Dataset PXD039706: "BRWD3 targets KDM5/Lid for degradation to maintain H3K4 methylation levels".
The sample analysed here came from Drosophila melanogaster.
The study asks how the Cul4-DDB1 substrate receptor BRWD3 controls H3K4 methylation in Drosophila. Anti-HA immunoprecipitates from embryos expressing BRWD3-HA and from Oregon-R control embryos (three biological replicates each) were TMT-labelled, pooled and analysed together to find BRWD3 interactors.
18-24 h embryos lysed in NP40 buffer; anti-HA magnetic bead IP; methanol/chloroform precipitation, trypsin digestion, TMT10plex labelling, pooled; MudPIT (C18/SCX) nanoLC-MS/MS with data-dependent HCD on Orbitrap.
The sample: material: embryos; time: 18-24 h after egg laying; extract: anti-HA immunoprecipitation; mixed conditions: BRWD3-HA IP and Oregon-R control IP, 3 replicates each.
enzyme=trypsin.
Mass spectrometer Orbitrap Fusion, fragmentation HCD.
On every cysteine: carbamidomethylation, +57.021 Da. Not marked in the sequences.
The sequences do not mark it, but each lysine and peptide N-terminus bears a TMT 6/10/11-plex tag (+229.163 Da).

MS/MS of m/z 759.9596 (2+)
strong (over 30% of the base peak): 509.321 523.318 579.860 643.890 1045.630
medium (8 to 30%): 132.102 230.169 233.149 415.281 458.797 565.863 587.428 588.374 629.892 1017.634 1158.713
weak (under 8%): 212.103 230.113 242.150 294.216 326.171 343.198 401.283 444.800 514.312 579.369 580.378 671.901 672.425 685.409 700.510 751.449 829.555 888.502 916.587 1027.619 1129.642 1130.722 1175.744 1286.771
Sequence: KLESELQTL (prob. 99%)
Modified residues: only the fixed ones
Chemical formula: C62[13C]8H121N13[15N]2O21
Calculated mass: 1517.9071 Da
Mass error: -1.6 ppm
Peptide ends: one end was not made by the enzyme
Peak annotations: 132.102 -> y1; 212.103 -> internal QT-H2O; 230.113 -> internal QT; 230.169 -> tag ion; 233.149 -> y2; 242.150 -> internal LQ; 343.198 -> y3-H2O; 458.797 -> b4++; 514.312 -> b5-H2O++; 523.318 -> b5++; 579.860 -> b6++; 587.428 -> b1; 643.890 -> b7++; 685.409 -> b8-H2O++; 700.510 -> b2; 751.449 -> p-NH3++; 829.555 -> b3; 916.587 -> b4; 1017.634 -> a5; 1027.619 -> b5-H2O; 1045.630 -> b5; 1130.722 -> a6; 1158.713 -> b6; 1286.771 -> b7